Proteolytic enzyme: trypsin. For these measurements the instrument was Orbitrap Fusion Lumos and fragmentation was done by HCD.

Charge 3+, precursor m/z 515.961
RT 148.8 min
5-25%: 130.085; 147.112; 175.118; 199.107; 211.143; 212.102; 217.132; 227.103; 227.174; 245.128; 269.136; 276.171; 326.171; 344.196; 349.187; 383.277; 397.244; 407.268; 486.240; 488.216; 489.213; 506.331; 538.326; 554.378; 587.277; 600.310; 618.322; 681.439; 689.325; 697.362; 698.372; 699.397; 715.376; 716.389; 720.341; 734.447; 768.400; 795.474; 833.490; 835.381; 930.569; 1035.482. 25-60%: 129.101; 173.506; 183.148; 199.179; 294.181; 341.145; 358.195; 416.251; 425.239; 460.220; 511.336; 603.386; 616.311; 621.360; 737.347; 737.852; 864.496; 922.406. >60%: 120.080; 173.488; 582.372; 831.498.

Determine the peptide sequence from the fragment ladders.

In neutral form, the 3+ precursor at m/z 515.961 has a mass of 1544.861 Da.

Take water plus a proton (19.018) as the start and read the y series from the C-terminus:
y1 147.112: +128.094 = K
y2 294.181: +147.069 = F
y3 407.268: +113.087 = L/I
y4 506.331: +99.063 = V
y5 621.360: +115.029 = D
y6 734.447: +113.087 = L/I
y7 831.498: +97.051 = P
y8 930.569: +99.071 = V
The whole peptide (MH+) lies 615.30 above the last y ion, matching a gap, left open

b-ion series, N-terminus onward, starting at 1.007 (a proton):
b2 227.103: +226.096 = a gap that could be E + P
b3 341.145: +114.042 = N
b4 488.216: +147.071 = F
b5 616.311: +128.095 = K
b6 715.376: +99.065 = V

Result: [226.096]NFKVPLDVLFK, incomplete where a mass is shown. Each L may be isoleucine.

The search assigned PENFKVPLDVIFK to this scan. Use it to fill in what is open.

Gap 226.096 -> PE (226.095)
Whole peptide: calculated 1544.860 Da, measured 1544.861.

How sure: near certain, 99%
Ion assignments: 147.112 y1, 294.181 y2, 407.268 y3, 506.331 y4, 621.360 y5, 734.447 y6, 831.498 y7, 416.251 y7^2, 930.569 y8, 227.103 b2, 341.145 b3, 488.216 b4, 616.311 b5, 715.376 b6, 358.195 b6^2, 129.101 y1-18, 130.085 y1-17, 276.171 y2-18, 716.389 y12-17^2, 697.362 b6-18, 349.187 b6-18^2, 199.107 a2, 460.220 a4, 326.171 int PLD, 425.239 int VPLD, 538.326 int PLDVI, 120.080 immonium F